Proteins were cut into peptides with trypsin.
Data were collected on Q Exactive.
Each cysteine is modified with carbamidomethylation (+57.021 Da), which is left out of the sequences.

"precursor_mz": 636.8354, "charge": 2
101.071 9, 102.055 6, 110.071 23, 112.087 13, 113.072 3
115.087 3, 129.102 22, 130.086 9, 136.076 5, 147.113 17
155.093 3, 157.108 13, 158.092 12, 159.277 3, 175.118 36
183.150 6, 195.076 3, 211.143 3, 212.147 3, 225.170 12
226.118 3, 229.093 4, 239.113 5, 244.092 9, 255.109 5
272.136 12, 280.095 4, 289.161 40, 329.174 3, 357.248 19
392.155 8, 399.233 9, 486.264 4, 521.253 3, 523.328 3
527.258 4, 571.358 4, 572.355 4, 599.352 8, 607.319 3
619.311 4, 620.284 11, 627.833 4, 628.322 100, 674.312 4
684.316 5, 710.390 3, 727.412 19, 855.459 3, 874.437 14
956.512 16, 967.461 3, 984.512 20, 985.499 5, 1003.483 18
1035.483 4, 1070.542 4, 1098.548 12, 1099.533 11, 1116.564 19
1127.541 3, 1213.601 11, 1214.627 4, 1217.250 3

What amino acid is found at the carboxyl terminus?
Arginine [R].

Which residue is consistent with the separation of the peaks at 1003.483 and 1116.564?
The separation is 113.081, consistent with leucine or isoleucine (L/I) at residue mass 113.084.

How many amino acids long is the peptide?
10 amino acid residues.

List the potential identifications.
RIESLQQENR (99%)

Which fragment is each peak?
y1 = 175.118; y2 = 289.161; y5 = 674.312; y7 = 874.437; y8 = 1003.483; y9 = 1116.564; b3 = 399.233; b4 = 486.264; b5 = 599.352; b6 = 727.412; b7 = 855.459; b8 = 984.512; b9 = 1098.548; y1-H2O = 157.108; y1-NH3 = 158.092; y2-NH3 = 272.136; y9-NH3 = 1099.533; b6-NH3 = 710.390; a5 = 571.358; a8 = 956.512; parent-H2O²⁺ = 627.833; parent-NH3²⁺ = 628.322; int(EN) = 244.092; immonium Q = 101.071; immonium E = 102.055; immonium R-NH3 = 112.087

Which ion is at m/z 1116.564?
m/z: 1116.564 | Ion: y9 | Description: the last 9 residues (IESLQQENR), charge 1+

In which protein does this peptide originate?
CCDC6 (MEDL_52665, A0A8S3UD39), residues 35 to 44.